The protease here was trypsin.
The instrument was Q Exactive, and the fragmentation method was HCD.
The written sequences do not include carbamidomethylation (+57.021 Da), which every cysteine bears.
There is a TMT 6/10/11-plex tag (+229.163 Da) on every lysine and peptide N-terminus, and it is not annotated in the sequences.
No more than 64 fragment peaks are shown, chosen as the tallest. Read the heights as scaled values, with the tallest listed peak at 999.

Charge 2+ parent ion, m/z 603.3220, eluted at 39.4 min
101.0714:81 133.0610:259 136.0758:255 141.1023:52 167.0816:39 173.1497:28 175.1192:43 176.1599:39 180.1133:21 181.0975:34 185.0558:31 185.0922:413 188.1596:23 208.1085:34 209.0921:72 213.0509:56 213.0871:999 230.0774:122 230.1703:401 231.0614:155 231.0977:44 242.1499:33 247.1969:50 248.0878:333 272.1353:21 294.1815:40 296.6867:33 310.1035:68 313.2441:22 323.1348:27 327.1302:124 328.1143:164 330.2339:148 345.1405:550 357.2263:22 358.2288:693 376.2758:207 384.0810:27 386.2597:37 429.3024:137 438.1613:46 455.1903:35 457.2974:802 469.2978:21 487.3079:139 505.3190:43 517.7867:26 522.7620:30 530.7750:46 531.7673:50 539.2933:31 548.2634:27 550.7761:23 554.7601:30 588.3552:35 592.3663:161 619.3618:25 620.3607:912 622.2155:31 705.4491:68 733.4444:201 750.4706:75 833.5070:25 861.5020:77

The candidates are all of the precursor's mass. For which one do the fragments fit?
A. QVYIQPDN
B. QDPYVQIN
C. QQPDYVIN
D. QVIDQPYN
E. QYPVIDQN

Answer: A
Match counts for b and y ions: 8 for A, 2 for B, 2 for C, 3 for D and 2 for E.

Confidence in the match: 99%
Assignments: y1 +N 133.0610, y2 +D 248.0878, y3 +P 345.1405, b1 +Q 358.2288, b2 +V 457.2974, b3 +Y 620.3607, b4 +I 733.4444, b5 +Q 861.5020, y2-H2O 230.0774, y2-NH3 231.0614, y3-H2O 327.1302, y3-NH3 328.1143, y4-H2O 455.1903, a1 330.2339, a2 429.3024, a3 592.3663, a4 705.4491, a5 833.5070, internal-PD-CO 185.0922, internal-PD 213.0871, internal-IQ 242.1499, immonium Q 101.0714, immonium Y 136.0758, intact tag 230.1703